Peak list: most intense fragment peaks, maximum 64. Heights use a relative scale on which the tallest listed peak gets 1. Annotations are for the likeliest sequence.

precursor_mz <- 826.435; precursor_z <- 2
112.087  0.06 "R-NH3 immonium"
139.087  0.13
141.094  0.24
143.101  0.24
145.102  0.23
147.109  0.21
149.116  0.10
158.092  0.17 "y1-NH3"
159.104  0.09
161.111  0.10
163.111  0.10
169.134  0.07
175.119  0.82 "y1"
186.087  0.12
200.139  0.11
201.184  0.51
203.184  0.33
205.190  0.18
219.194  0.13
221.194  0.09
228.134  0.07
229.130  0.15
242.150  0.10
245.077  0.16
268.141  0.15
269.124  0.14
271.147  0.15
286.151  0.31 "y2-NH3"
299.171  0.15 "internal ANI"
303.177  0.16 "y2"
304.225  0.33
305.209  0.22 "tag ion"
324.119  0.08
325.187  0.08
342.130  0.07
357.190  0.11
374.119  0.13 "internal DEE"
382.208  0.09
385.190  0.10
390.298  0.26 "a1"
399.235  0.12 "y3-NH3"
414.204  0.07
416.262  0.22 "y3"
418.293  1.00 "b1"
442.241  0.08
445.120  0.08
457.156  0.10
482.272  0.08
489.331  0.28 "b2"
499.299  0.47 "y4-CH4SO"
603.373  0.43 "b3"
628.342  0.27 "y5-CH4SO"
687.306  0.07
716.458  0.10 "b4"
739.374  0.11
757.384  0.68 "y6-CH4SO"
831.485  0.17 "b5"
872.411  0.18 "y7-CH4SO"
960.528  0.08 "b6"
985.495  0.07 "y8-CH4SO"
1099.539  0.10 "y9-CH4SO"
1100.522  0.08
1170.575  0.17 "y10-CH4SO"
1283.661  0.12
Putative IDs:
* (+304.21)-LANIDEEM(+15.99)LQR | 99%
Modified residues: an iTRAQ 8-plex tag on the N-terminus and oxidation on M8
Explained intensity: 55%
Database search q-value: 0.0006
Protein match: Arginine--tRNA ligase, cytoplasmic (Rars1, P40329)
Protein positions: 547-557

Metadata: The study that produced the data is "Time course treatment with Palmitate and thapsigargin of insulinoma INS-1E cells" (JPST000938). Species sampled: Rattus rattus. Sample details: material: INS-1E insulinoma cells; strain: INS-1E. Digestion enzyme: trypsin. Fragmentation by HCD; spectra measured on LTQ Orbitrap Velos.